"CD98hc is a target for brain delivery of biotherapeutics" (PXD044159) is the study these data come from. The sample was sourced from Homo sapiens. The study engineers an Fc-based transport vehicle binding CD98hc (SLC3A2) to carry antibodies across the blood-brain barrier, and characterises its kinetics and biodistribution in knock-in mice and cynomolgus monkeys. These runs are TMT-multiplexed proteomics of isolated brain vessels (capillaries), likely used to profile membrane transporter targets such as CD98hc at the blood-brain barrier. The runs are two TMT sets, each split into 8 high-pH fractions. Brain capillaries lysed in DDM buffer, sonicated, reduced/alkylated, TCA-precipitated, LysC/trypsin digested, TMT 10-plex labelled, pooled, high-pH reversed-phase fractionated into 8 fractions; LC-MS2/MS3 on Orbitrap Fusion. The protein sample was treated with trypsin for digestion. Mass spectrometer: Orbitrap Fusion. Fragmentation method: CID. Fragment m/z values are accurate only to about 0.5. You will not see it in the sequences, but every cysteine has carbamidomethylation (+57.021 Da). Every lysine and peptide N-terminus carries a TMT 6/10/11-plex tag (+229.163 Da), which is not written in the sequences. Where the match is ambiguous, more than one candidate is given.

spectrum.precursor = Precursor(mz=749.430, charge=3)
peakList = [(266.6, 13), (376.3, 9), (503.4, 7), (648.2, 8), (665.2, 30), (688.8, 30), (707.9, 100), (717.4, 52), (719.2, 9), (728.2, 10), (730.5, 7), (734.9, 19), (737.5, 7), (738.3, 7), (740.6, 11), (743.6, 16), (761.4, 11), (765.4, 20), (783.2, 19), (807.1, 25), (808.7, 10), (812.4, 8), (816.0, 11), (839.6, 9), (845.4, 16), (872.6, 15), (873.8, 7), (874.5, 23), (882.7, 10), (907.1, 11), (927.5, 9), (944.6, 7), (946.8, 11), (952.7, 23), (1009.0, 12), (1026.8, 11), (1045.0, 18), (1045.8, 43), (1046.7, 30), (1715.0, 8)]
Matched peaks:
y1	376.3
y11 2+	765.4
y12 2+	816.0
y13 2+	872.6
y14 2+	952.7
b2	503.4
b7	1026.8
b13	1715.0
y6-NH3	944.6
y10-H2O 2+	707.9
y12-H2O 2+	807.1
b4 or y10 2+	717.4
parent-H2O 3+	743.6
Sequence: LCITPLVCVLNSDRK
Match confidence: 99%
Elemental formula: C92[13C]8H174N24[15N]2O27S2
Share of listed intensity explained: 43%
Bonds covered: 7 of 14
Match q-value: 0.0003
Organism: Homo sapiens
Order not fixed by the main ion series: P5-V7, C8-D13